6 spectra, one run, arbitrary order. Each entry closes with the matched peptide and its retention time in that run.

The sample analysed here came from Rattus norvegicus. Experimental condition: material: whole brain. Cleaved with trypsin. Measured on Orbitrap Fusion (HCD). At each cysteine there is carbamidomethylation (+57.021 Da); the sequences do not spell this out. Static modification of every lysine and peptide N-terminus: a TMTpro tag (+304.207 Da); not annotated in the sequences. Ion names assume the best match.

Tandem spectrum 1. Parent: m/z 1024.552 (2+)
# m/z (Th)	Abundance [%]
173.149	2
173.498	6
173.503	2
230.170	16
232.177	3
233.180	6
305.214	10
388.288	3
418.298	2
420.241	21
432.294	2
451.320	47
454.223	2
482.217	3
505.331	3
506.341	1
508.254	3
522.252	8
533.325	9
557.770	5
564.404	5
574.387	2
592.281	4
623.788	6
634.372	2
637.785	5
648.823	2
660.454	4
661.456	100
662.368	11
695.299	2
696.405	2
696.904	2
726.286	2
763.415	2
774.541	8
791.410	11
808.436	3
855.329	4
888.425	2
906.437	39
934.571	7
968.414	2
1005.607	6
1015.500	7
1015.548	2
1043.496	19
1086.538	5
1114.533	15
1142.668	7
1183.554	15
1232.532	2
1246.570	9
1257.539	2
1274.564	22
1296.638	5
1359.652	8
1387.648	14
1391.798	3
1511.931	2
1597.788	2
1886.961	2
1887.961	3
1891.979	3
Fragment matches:
y1 +K	451.320
y2 +I	564.404
y3 +P	661.456
y4 +I	774.541
y5 +C	934.571
y6 +A	1005.607
y7 +H	1142.668
b1 +D	420.241
b2 +L	533.325
b3 +E	662.368
b4 +E	791.410
b5 +D	906.437
b6 +H	1043.496
b6(2+)	522.252
b7 +A	1114.533
b7(2+)	557.770
b8 +C	1274.564
b8(2+)	637.785
b9 +I	1387.648
b11 +PI	1597.788
b5-18	888.425
a2	505.331
a3	634.372
a4	763.415
a6	1015.500
a7	1086.538
a8	1246.570
a9	1359.652
prec-18(2+)	1015.548
int(HACI)	482.217
whole tag	305.214
Peptide matches:
  DLEEDHACIPIK: almost certain
RT: 52.9 min

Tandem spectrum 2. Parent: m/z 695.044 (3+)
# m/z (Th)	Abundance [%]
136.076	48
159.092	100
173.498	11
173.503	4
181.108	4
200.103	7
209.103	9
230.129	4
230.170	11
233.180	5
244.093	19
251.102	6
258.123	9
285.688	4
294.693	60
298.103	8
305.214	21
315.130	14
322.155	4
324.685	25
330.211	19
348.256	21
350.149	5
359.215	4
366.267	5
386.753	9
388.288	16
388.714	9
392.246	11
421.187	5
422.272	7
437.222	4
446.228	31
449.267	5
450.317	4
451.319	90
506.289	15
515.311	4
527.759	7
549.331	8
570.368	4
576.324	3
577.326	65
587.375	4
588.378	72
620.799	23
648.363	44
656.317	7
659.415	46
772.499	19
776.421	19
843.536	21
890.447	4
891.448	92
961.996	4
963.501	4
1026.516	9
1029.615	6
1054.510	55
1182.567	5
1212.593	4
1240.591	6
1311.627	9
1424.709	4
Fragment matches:
y1 +K	451.319
y2 +H	588.378
y2(2+)	294.693
y3 +A	659.415
y3(2+)	330.211
y4 +L	772.499
y4(2+)	386.753
y5 +A	843.536
y5(2+)	422.272
y6 +W	1029.615
y6(2+)	515.311
b1 +S	392.246
b2 +G	449.267
b3 +G	506.289
b4 +A	577.326
b5 +A	648.363
b6 +Q	776.421
b7 +D	891.448
b8 +Y	1054.510
b9 +W	1240.591
b10 +A	1311.627
b11 +L	1424.709
y2-18	570.368
a4	549.331
a8	1026.516
a9	1212.593
int(AH-28)	181.108
int(AQ)	200.103
int(AH)	209.103
int(WA-28)	230.129
int(QD)	244.093
int(WA)	258.123
int(AQD)	315.130
int(YW-28)	322.155
int(YW)	350.149
int(YWA)	421.187
imm. Y	136.076
imm. W	159.092
whole tag	305.214
Peptide matches:
  SGGAAQDYWALAHK: almost certain
RT: 56.2 min

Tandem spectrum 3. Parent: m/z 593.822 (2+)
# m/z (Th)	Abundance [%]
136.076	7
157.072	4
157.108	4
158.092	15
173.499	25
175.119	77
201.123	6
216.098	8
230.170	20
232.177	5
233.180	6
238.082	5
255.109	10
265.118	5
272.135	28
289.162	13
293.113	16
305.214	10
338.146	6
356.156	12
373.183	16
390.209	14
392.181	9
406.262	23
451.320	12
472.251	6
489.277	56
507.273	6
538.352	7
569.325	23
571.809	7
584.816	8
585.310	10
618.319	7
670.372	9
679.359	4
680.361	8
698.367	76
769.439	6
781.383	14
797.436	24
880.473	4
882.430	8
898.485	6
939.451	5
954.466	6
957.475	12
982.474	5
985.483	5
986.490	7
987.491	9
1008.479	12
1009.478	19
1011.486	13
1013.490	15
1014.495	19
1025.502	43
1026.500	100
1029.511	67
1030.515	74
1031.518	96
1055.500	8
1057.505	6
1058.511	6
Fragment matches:
y1 +R	175.119
y2 +N	289.162
y3 +T	390.209
y4 +V	489.277
y5 +E	618.319
y6 +Y	781.383
b1 +T	406.262
b2 +Y	569.325
b3 +E	698.367
b4 +V	797.436
b5 +T	898.485
y1-18	157.108
y1-17	158.092
y2-17	272.135
y3-17	373.183
y4-17	472.251
b3-18	680.361
b5-18	880.473
a3	670.372
a4	769.439
prec-18(2+)	584.816
prec-17(2+)	585.310
int(YEV)	392.181
imm. Y	136.076
whole tag	305.214
Peptide matches:
  TYEVTNR: almost certain
RT: 18.1 min

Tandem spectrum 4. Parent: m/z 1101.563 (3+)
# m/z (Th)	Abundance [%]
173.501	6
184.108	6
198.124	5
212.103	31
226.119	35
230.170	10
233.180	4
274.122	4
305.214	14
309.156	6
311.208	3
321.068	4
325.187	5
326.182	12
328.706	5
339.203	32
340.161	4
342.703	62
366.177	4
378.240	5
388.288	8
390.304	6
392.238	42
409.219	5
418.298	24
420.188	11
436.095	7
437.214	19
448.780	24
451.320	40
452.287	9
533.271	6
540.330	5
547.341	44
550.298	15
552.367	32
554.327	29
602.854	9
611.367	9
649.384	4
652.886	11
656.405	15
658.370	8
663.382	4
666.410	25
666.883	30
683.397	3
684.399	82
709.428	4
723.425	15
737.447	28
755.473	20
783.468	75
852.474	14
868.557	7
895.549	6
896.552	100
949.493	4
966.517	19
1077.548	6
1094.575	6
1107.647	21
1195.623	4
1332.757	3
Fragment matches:
y1 +K	451.320
y2 +T	552.367
y3 +N	666.410
y4 +A	737.447
y5 +D	852.474
y6 +N	966.517
y7 +Q	1094.575
y8 +T	1195.623
b1 +L	418.298
b2 +E	547.341
b3 +H	684.399
b3(2+)	342.703
b4 +V	783.468
b4(2+)	392.238
b5 +L	896.552
b5(2+)	448.780
b7 +PN	1107.647
b7(2+)	554.327
b8(2+) +P	602.854
b9 +Q	1332.757
b9(2+)	666.883
b10(2+) +L	723.425
y3-17	649.384
y6-17	949.493
y7-17	1077.548
b9-17(2+)	658.370
a1	390.304
a3	656.405
a4	755.473
a5	868.557
int(PN-28)	184.108
int(PQ-28)	198.124
int(PN)	212.103
int(PQ)	226.119
int(LC)	274.122
int(PNP)	309.156
int(CC)	321.068
int(LPN)	325.187
int(PQL)	339.203
int(NPQ)	340.161
int(EHV)	366.177
int(CCD)	436.095
int(PNPQ)	437.214
int(PQLL)	452.287
int(PNPQL)	550.298
int(PNPQLL)	663.382
whole tag	305.214
Peptide matches:
  LEHVLPNPQLLCCDNTQNDANTK: almost certain
RT: 78.4 min

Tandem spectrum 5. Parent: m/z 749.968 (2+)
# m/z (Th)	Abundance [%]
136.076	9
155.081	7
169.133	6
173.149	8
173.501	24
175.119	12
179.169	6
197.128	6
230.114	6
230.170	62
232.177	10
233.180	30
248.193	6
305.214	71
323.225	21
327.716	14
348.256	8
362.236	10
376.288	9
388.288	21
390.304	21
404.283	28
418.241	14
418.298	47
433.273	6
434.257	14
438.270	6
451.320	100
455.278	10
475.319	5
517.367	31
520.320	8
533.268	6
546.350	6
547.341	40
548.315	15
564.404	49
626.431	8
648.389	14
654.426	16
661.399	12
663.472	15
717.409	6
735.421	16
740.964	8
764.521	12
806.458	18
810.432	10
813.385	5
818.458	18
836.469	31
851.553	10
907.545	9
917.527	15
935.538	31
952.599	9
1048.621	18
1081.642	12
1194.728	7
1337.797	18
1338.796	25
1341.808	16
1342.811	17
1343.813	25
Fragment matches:
y1 +K	451.320
y2 +L	564.404
y3 +V	663.472
y4 +T	764.521
y5 +S	851.553
y6 +T	952.599
y7 +E	1081.642
b1 +L	418.298
b2 +E	547.341
b3 +T	648.389
b4 +S	735.421
b5 +T	836.469
b6 +V	935.538
b7 +L	1048.621
b4-18	717.409
b5-18	818.458
b6-18	917.527
a1	390.304
a6	907.545
prec-18(2+)	740.964
whole tag	305.214
Peptide matches:
  LETSTVLK: almost certain
RT: 53.4 min

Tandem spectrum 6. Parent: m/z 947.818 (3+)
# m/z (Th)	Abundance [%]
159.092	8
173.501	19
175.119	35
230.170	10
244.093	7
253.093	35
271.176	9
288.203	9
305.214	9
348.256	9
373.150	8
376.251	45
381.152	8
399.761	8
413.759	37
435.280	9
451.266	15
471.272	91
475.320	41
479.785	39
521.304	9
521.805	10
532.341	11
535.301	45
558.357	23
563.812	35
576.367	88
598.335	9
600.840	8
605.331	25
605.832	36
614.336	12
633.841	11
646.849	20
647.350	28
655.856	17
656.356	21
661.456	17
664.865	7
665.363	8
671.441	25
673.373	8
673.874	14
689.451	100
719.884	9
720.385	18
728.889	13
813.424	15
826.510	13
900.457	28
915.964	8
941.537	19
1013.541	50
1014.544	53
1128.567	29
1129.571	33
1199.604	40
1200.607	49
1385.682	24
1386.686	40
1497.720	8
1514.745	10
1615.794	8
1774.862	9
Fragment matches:
y1 +R	175.119
y2 +L	288.203
y3 +Y	451.266
y4 +F	598.335
y6 +SQ	813.424
y7 +S	900.457
y8 +L	1013.541
y9 +D	1128.567
y10 +A	1199.604
y11 +W	1385.682
b1 +A	376.251
b2 +V	475.320
b3 +T	576.367
b4 +L	689.451
b5 +H	826.510
b5(2+)	413.759
b6 +D	941.537
b6(2+)	471.272
b7(2+) +Q	535.301
b8(2+) +G	563.812
b9(2+) +T	614.336
b10(2+) +T	664.865
b11(2+) +Q	728.889
y2-17	271.176
b3-18	558.357
b4-18	671.441
b9-18(2+)	605.331
b10-18(2+)	655.856
b11-18(2+)	719.884
a1	348.256
a4	661.456
int(DQ)	244.093
int(HD)	253.093
int(WAD)	373.150
int(HDQ)	381.152
imm. W	159.092
whole tag	305.214
b9-18(2+) 13C	605.832
b10-18(2+) 13C	656.356
b10(2+) 13C	665.363
y8 13C	1014.544
y9 13C	1129.571
y10 13C	1200.607
y11 13C	1386.686
Peptide matches:
  AVTLHDQGTTQWADLSSQFYLR: almost certain
RT: 89.3 min